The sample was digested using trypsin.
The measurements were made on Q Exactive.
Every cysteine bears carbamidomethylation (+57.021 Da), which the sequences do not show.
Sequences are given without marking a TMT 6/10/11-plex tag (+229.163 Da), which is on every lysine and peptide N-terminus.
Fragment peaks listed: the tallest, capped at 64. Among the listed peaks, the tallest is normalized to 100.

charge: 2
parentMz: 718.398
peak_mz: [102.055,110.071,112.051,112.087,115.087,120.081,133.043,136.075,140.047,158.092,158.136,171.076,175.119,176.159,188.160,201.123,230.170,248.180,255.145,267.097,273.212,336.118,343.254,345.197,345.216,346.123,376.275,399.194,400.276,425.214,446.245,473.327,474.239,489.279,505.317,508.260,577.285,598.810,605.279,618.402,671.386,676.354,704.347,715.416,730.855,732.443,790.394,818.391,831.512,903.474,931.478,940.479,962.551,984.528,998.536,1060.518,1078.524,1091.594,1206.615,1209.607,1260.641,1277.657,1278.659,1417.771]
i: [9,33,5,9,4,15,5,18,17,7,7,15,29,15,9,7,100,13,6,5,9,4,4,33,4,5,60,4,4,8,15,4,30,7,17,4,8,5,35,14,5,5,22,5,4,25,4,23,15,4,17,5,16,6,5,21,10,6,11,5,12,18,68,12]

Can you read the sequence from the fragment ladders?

The precursor appears at m/z 718.398 with charge 2+; its neutral mass is 1434.781 Da.

y ladder from the C-terminus, baseline water + proton = 19.018:
y1 376.275: +357.257 = K(+229.16)
y2 505.317: +129.042 = E
y3 618.402: +113.085 = L/I
y4 732.443: +114.041 = N
y5 831.512: +99.069 = V
y6 962.551: +131.039 = M
y7 1091.594: +129.043 = E
Taking the last y ion from MH+ leaves 344.19 = D with the terminal +229.16

b series read N-terminus first; origin at a proton (1.007):
b1 345.197: +344.190 = D with the terminal +229.16
b2 474.239: +129.042 = E
b3 605.279: +131.040 = M
b4 704.347: +99.068 = V
b5 818.391: +114.044 = N
b6 931.478: +113.087 = L/I
b7 1060.518: +129.040 = E
(MH+ - H2O) less the final b ion: 357.26 = K(+229.16)

The matched sequence, DEMVNLEK, has a theoretical mass of 1434.779 Da. Note that the steps do not separate L from I.

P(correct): 0.99
Assigned peaks:
intact tag 230.170
y1 376.275
b3 605.279
b1 345.197
b2 474.239
y4 732.443
b5 818.391
b4 704.347
b7 1060.518
y2 505.317
b6 931.478
y6 962.551
y5 831.512
a2 446.245
y3 618.402
Imm-E 102.055
a3 577.285
y7 1091.594
y4-17 715.416
a4 676.354
a6 903.474
a5 790.394